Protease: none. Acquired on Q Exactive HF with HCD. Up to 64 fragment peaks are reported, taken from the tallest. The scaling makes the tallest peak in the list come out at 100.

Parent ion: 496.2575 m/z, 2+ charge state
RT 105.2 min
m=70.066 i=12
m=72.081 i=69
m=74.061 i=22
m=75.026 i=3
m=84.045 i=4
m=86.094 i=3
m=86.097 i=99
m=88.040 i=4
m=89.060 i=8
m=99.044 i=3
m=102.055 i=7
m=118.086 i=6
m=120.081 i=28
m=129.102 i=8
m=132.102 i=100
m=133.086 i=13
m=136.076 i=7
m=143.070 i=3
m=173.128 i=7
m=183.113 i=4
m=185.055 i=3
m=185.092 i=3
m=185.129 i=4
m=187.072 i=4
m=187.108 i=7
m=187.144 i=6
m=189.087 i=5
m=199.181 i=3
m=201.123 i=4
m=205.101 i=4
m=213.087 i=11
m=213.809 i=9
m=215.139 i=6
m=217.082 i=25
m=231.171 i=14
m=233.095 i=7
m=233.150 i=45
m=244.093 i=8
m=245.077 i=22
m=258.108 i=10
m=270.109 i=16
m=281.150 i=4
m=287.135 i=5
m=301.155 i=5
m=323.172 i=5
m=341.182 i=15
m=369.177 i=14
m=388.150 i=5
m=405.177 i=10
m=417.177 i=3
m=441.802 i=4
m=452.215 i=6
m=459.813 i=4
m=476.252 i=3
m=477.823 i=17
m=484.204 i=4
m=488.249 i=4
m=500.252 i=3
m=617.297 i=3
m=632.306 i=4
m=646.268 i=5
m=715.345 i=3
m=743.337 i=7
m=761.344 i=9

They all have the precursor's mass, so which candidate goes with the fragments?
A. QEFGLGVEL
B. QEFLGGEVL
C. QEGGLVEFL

Candidate B, QEFLGGEVL. Count of matched b and y ions: 4 for A, 6 for B and 2 for C.

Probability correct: 95%
Peak annotations:
72.08: immonium V
84.05: immonium E-H2O
86.10: immonium L/I
102.06: immonium E
120.08: immonium F
132.10: y1
187.07: int(GE)
231.17: y2
244.09: int(GGE)
258.11: b2
388.15: b3-NH3
405.18: b3
500.25: b4-H2O
632.31: b6
743.34: b7-H2O
761.34: b7